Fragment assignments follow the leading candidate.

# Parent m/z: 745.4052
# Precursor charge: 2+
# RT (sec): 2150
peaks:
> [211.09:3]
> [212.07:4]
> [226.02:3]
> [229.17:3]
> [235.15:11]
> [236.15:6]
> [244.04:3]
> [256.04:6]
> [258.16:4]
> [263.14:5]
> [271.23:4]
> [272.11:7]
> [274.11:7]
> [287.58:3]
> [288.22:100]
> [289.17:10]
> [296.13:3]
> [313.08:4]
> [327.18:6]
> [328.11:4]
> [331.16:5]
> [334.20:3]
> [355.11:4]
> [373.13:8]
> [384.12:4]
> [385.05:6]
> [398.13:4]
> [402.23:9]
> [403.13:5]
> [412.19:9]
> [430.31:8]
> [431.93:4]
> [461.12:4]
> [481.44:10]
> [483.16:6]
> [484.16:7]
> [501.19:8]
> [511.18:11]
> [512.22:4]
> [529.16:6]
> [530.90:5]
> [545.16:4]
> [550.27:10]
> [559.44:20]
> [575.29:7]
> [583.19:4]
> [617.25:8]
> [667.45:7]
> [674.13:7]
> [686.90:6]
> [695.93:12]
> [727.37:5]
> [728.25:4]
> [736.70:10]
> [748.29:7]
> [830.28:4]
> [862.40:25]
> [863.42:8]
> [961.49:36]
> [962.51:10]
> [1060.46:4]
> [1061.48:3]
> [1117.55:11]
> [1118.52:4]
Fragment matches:
y2: 288.22
y4: 550.27
y5: 748.29
y6: 862.40
y7: 961.49
y7(2+): 481.44
y8(2+): 530.90
y9: 1117.55
y9(2+): 559.44
y10(2+): 617.25
y11(2+): 667.45
y12(2+): 695.93
b3: 258.16
b4: 373.13
b5: 430.31
b6: 529.16
y2-NH3: 271.23
b4-H2O: 355.11
b5-H2O: 412.19
b6-H2O: 511.18
a5: 402.23
a6: 501.19
precursor-H2O(2+): 736.70
b6-H2O M+1: 512.22
y6 M+1: 863.42
y7 M+1: 962.51
y9 M+1: 1118.52
Top candidate: VGTDGVVNK[Butyryl]FDIR, probability 75%
Neutral mass: 1488.796 Da

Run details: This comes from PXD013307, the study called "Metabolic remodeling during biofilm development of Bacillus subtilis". Sample origin: Bacillus subtilis subsp. subtilis NCIB 3610 = ATCC 6051 = DSM 10. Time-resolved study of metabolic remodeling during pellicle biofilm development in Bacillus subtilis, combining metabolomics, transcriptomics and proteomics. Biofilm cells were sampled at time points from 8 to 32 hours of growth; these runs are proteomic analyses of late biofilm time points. Sample conditions: strain: NCIB 3610; material: pellicle biofilm cells; time: 28 h. Enzyme: trypsin. The fragments were produced by HCD. The fragment scans are low resolution (about ±0.5 m/z).